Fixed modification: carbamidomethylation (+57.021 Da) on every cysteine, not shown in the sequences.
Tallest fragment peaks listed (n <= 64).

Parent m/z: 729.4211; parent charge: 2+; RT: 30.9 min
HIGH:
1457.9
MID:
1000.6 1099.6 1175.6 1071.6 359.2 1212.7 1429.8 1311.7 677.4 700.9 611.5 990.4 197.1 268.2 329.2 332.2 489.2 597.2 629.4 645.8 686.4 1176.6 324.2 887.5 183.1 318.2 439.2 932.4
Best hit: GELSALKDWVIVK
Confidence in the match: confident
Modified residues: none; Chemical formula: C68H112N16O19; Calculated monoisotopic mass: 1456.8290 Da; Intensity explained: 26%; Bond coverage: 7 of 12; Neutral mass: 1456.828 Da; Order not shown by the fragments: E2-S4, K7-V10
Assignments: y3 = 359.2 | y12++ = 700.9 | y7 = 887.5 | y8 = 1000.6 | y9 = 1071.6 | b10 = 1099.6 | b11 = 1212.7 | b12 = 1311.7

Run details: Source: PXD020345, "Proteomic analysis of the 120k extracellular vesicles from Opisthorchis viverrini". Species sampled: Opisthorchis viverrini. The study characterises the proteome of purified 120k extracellular vesicles secreted by adult Opisthorchis viverrini liver flukes. The vesicles were split by sequential extraction into surface peptides released by trypsin shaving, intravesicular cargo proteins and membrane proteins. Cargo and membrane proteins were each run on a gel and cut into five slices. Sample details: material: 120k extracellular vesicles from adult worm excretory/secretory products; medium: RPMI 1640 with 1% glucose; extract: intravesicular cargo proteins (sonication release); fraction: gel slice 3. Cleaved with trypsin. MS/MS acquired on TripleTOF 6600. Fragment tolerance: 0.5 m/z.